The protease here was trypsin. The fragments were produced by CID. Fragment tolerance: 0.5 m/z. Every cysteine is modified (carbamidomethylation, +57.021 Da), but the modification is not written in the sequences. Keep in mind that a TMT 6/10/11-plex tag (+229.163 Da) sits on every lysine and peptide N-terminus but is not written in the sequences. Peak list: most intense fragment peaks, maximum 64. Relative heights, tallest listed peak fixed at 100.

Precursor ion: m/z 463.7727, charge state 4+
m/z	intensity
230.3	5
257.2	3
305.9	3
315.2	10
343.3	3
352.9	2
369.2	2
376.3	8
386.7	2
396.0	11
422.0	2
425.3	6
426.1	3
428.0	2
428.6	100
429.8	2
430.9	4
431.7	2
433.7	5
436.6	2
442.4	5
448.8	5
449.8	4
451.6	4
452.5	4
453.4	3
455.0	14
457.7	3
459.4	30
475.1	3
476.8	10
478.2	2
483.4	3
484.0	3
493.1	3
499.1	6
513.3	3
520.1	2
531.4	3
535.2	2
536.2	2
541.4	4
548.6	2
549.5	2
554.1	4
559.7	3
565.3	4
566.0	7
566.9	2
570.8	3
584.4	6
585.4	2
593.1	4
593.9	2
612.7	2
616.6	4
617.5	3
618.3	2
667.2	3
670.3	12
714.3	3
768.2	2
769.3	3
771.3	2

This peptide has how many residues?
11 residues in total.

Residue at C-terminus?
Arginine, written R.

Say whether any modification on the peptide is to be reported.
Modifications to report: none.

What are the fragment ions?
prec-18(4+) 459.4, y7(2+) 455.0, b6(3+) 396.0, b8(3+) 476.8, y3 425.3

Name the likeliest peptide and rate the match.
RKAEIELEYSR
Est. probability: 95%
Lower-ranked matches: none in contention